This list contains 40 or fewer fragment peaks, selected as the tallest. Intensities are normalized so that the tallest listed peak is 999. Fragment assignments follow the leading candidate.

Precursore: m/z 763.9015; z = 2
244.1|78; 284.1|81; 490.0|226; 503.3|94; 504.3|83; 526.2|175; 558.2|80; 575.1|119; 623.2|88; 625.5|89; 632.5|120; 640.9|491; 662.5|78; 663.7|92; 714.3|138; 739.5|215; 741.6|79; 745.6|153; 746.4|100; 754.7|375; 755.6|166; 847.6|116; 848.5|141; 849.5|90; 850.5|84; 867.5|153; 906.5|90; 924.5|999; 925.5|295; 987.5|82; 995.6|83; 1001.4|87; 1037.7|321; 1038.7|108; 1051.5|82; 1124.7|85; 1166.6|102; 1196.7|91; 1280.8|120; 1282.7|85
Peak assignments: y2 at 284.1 | y4 at 526.2 | y5 at 625.5 | y11(2+) at 640.9 | y12(2+) at 714.3 | y6 at 739.5 | precursor-18(2+) at 754.7 | y7 at 867.5 | y8-18 at 906.5 | y8 at 924.5 | y8 isotope at 925.5 | b9 at 1001.4 | y9 at 1037.7 | y9 isotope at 1038.7 | y10 at 1166.6 | y11 at 1280.8
Proposed sequence: VFNEIGQNVLEHK
Chance of being right: 99%
Competing matches: nothing close
Elemental formula: C68H107N19O21; Calculated mass: 1525.7889 Da; Precursor mass error: -0.3 ppm; Cleavages seen: 10 of 12; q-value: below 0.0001; Source protein: Putative competence-damage inducible protein (cinA, A0A0H3K8B0); Protein's organism: Staphylococcus aureus; Order not shown by the fragments: L10-E11, H12-K13

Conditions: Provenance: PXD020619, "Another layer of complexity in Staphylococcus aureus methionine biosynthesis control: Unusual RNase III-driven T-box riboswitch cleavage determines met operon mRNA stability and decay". The sample was taken from Staphylococcus aureus subsp. aureus str. Newman. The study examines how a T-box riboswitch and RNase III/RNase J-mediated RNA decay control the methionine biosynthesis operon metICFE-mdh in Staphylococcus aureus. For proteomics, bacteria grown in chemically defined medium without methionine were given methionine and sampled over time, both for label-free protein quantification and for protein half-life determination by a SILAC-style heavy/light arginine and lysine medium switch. The sample: strain: Newman; material: cells; medium: chemically defined medium without methionine; treatment: methionine addition after methionine deprivation; dose: 10 mM methionine; time: 240 min after methionine addition; method: Orbitrap Elite, label-free. Digested with trypsin. How were the ions fragmented? By CID. MS2 resolution: low (0.5 m/z tolerance).